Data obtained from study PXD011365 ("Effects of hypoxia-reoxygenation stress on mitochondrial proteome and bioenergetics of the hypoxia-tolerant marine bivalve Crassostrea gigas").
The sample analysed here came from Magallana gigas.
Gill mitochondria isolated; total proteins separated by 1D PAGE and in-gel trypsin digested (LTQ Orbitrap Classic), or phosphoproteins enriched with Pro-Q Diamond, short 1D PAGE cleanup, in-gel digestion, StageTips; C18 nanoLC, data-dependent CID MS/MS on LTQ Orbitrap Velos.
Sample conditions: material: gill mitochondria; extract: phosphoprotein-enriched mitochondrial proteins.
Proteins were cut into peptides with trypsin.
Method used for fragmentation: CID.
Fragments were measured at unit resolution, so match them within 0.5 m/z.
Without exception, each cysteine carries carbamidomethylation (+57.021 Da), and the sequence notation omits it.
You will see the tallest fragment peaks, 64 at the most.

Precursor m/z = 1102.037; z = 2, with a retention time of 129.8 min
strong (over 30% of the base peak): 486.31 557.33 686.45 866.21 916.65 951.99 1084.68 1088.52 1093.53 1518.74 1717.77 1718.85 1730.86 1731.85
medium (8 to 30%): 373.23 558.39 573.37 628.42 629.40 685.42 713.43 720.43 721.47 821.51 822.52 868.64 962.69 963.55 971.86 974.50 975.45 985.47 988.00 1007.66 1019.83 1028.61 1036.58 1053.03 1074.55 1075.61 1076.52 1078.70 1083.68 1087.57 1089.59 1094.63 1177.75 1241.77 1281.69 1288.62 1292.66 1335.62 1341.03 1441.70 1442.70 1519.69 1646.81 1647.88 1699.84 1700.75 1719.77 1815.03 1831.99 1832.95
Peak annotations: 486.31 (y4) | 557.33 (y5) | 720.43 (y6) | 821.51 (y7) | 1036.58 (y9) | 1093.53 (y10) | 1441.70 (y13) | 988.00 (y17++) | 963.55 (b8) | 1646.81 (b14) | 1717.77 (b15) | 1075.61 (y10-H2O) | 1699.84 (b15-H2O) | 1700.75 (b15-NH3) | 558.39 (y5 M+1) | 822.52 (y7 M+1) | 1094.63 (y10 M+1) | 1442.70 (y13 M+1) | 1647.88 (b14 M+1) | 1718.85 (b15 M+1)
First choice: DIIQEYSNFGSQTYAPLTR 0.99
Cleavages seen: 9 of 18 | Precursor neutral mass: 2202.059 Da